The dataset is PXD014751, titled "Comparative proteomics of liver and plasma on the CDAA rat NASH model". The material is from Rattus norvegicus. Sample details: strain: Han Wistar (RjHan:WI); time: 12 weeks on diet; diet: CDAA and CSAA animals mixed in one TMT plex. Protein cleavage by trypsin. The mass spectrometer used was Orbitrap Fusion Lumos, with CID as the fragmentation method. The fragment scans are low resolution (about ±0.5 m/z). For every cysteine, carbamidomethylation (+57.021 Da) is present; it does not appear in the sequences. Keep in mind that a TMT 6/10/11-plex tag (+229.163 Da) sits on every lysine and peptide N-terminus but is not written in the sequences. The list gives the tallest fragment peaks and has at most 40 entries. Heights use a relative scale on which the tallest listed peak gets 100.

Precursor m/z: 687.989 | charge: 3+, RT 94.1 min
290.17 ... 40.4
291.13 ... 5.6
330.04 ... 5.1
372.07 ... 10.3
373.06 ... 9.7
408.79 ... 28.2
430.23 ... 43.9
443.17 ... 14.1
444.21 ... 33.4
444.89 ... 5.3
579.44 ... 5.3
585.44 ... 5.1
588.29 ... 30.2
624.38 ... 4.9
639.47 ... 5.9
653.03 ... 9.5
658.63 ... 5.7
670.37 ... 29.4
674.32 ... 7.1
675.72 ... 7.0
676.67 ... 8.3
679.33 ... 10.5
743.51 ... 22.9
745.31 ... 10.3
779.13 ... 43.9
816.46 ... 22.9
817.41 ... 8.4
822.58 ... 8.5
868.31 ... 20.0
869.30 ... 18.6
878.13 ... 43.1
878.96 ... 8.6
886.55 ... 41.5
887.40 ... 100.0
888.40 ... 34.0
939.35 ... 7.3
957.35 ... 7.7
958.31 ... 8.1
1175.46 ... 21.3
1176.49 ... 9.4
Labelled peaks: y3 +PSS 290.17; y12 1175.46; b6 674.32; b8 +AA 816.46; b8^2+ 408.79; b9^2+ +A 444.21; b15^2+ 743.51; b16^2+ +A 779.13; b17^2+ +S 822.58; y12-18^2+ 579.44; b5-18 585.44; b18-18^2+ 878.13; a2 330.04; b7 or y8-17 745.31; b9 or b18^2+ 887.40; b8 13C 817.41; y12 13C 1176.49
Possible peptides:
- GASASAAAAPDNSNAASEPSS (prob. 90%)
Mods: only the fixed ones | Formula: C79[13C]4H133N24[15N]O36 | Monoisotopic mass: 2060.9450 Da | Share of listed intensity explained: 55% | Bond coverage: 7 of 20 | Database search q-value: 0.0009 | Protein: Selenide, water dikinase 2 (rCG_40148, A0A8I6AUE8) | Protein positions: 311-331 | Organism: Rattus norvegicus | Neutral mass: 2060.945 Da | Residues whose order the peaks leave open: G1-A6, P10-A15, P19-S21